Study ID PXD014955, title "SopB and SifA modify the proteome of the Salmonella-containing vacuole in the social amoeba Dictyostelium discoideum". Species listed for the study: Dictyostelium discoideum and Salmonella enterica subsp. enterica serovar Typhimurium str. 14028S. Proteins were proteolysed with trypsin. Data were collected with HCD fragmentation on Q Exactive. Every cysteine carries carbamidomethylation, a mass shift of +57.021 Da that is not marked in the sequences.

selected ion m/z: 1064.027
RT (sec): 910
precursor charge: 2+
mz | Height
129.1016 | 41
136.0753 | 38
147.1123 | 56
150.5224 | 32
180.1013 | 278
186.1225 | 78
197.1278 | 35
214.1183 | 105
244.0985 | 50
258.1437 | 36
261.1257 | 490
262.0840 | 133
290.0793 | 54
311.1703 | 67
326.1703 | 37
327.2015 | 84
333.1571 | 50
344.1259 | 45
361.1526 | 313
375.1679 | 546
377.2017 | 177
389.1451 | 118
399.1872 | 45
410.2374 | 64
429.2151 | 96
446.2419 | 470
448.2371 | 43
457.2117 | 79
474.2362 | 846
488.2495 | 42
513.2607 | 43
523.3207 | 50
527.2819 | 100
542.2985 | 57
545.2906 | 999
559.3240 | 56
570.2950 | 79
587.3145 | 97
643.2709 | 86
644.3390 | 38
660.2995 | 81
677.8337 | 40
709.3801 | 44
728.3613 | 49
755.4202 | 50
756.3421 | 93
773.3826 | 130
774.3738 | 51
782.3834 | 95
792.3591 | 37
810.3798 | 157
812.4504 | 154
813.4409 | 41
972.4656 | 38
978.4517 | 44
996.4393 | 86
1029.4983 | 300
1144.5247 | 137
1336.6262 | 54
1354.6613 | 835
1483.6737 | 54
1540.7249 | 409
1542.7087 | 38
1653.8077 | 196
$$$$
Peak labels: 147.1123: y1 | 377.2017: y3 | 448.2371: y4 | 545.2906: y5 | 755.4202: y7 | 812.4504: y8 | 1029.4983: y10 | 1144.5247: y11 | 1354.6613: y13 | 677.8337: y13(2+) | 1540.7249: y15 | 1653.8077: y16 | 261.1257: b2 | 375.1679: b3 | 474.2362: b4 | 587.3145: b5 | 644.3390: b6 | 773.3826: b7 | 129.1016: y1-18 | 258.1437: y2-18 | 527.2819: y5-18 | 197.1278: b2-64 | 311.1703: b3-64 | 410.2374: b4-64 | 457.2117: b4-17 | 523.3207: b5-64 | 570.2950: b5-17 | 709.3801: b7-64 | 446.2419: a4 | 559.3240: a5 | 186.1225: internal NV-28 | 214.1183: internal NV | 262.0840: internal M(+15.99)N | 326.1703: internal PID | 327.2015: internal NVI | 361.1526: internal M(+15.99)NV | 399.1872: internal PATE
Ranked matches: {"IM(+15.99)NVIGEPIDGCGPIPATEK": "99%"}
Modified residues: oxidation on M2; Calculated mass: 2126.0388 Da; Cleavages seen: 14 of 19; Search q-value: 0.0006; Protein: ATP synthase F(1) complex catalytic subunit beta, mitochondrial (atp5f1b, Q55CS9); Neutral mass: 2126.039 Da; Order taken from the database: I1-M2, P8-I9, G11-C12, P14-I15, T18-E19